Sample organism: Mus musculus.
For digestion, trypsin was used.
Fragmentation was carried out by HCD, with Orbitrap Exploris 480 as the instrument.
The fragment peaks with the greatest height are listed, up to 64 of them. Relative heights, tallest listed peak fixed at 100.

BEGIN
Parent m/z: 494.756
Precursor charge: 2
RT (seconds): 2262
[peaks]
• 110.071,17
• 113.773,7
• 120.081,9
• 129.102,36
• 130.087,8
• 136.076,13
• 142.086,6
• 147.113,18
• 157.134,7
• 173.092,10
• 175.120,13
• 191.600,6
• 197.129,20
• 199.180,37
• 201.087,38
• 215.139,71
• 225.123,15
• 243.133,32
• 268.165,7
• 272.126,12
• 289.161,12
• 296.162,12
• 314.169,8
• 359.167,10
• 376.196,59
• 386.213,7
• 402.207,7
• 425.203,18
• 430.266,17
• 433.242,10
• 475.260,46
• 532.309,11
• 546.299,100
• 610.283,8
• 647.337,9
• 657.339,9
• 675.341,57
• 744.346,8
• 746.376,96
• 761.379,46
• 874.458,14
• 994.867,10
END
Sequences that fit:
  ELAEAVSGGR: confident
Calculated mass: 987.4985 Da; Explained intensity: 65%; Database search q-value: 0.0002; Species: Mus musculus; Precursor neutral mass: 987.497 Da
What each peak is: {"y6": 546.299, "y8": 746.376, "a2": 215.139, "y4": 376.196, "y7": 675.341, "y5": 475.260, "AE internal": 201.087, "b2": 243.133, "b4-H2O": 425.203, "b2-H2O": 225.123, "y1": 175.120, "AEA internal": 272.126, "y3": 289.161, "b3-H2O": 296.162, "y4-NH3": 359.167, "AE-CO internal": 173.092, "y7-H2O": 657.339, "b3": 314.169}